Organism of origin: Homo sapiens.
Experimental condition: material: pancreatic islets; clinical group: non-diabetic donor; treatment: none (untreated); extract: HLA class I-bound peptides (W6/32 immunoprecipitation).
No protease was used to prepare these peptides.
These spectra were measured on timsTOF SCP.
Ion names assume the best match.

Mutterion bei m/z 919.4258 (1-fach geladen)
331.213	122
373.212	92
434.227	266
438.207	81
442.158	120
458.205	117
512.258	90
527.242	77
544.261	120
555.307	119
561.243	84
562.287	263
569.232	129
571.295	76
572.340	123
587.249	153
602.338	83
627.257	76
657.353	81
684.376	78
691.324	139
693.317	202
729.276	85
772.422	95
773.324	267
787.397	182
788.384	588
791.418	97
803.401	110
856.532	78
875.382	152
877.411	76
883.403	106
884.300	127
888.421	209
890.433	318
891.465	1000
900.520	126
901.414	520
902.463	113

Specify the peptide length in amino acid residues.
A total of 8 residues.

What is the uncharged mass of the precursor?
918.419 Da, from (m/z − 1.00728) × 1.

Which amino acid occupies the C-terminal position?
Lysine (K)

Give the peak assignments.
788.384 [y7]; 901.414 [parent-H2O]; 773.324 [b7]; 434.227 [y4]; 562.287 [y5]; 587.249 [b5]; 691.324 [y6]; 569.232 [b5-H2O]; 627.257 [b6-NH3]

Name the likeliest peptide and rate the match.
MPEQTGEK (confidence 99%)